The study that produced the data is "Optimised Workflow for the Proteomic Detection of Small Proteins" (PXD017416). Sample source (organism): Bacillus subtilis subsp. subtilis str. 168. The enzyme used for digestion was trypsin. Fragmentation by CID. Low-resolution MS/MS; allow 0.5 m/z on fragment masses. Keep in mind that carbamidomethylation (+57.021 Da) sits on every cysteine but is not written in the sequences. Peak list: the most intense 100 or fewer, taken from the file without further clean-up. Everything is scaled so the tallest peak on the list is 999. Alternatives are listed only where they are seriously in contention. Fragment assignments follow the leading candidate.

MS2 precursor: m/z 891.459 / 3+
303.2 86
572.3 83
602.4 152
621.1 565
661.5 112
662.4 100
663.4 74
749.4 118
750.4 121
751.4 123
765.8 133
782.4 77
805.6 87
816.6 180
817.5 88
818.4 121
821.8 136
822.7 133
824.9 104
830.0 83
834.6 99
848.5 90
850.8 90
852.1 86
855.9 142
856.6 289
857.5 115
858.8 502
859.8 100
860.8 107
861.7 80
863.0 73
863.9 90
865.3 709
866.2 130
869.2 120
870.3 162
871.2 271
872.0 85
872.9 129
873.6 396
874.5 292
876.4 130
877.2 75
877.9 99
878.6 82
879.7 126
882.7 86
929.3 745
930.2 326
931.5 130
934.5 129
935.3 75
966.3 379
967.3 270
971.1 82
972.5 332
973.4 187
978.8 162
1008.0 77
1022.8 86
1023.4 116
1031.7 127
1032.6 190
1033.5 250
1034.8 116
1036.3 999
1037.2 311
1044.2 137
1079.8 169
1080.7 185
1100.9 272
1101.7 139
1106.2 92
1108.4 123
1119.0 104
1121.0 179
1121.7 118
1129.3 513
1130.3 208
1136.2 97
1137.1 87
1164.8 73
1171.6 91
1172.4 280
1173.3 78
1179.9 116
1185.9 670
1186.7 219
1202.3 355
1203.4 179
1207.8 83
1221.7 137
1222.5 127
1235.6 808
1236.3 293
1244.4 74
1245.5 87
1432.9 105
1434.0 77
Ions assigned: -
Candidate: no peptide assigned
Measured neutral mass: 2671.355 Da